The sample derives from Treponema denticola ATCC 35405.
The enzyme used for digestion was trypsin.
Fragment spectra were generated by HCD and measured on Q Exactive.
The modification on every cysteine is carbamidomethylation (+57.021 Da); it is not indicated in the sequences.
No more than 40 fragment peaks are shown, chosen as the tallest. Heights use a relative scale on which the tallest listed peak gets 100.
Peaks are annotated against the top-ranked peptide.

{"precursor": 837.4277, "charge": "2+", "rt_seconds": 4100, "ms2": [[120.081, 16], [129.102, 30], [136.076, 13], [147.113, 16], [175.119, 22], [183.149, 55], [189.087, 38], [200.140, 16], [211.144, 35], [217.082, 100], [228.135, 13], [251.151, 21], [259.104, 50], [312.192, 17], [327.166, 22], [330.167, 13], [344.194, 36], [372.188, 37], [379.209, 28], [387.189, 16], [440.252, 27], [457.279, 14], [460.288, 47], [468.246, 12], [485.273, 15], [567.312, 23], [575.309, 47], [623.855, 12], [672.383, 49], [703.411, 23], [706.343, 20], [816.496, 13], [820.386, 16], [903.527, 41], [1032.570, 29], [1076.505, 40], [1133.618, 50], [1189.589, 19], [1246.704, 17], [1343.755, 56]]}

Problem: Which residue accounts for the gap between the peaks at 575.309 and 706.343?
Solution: Observed 131.034, residue mass 131.040, matched to methionine (M).

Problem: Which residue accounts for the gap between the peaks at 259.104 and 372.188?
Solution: Gap of 113.084 observed, consistent with residue mass 113.084 for leucine or isoleucine (L/I).

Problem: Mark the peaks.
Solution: 147.11 -> y1 +K, 575.31 -> y5, 706.34 -> y6 +M, 820.39 -> y7 +N, 1076.51 -> y10 +GAQ, 1189.59 -> y11 +L, 259.10 -> b3 +GSN, 372.19 -> b4 +I, 485.27 -> b5 +L, 129.10 -> y1-H2O, 387.19 -> y3-H2O, 468.25 -> b5-NH3, 344.19 -> a4, 457.28 -> a5

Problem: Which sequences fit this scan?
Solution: GSNILLGAQNMGLEEK
Chance of being right: 99%

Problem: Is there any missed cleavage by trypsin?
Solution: Zero.

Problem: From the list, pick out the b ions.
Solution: b3, b4 and b5.

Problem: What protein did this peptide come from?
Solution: Triosephosphate isomerase (tpiA, Q73NB9), residues 55 to 70.

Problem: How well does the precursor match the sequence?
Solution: A theoretical m/z of 837.4300 puts the error at -2.7 ppm.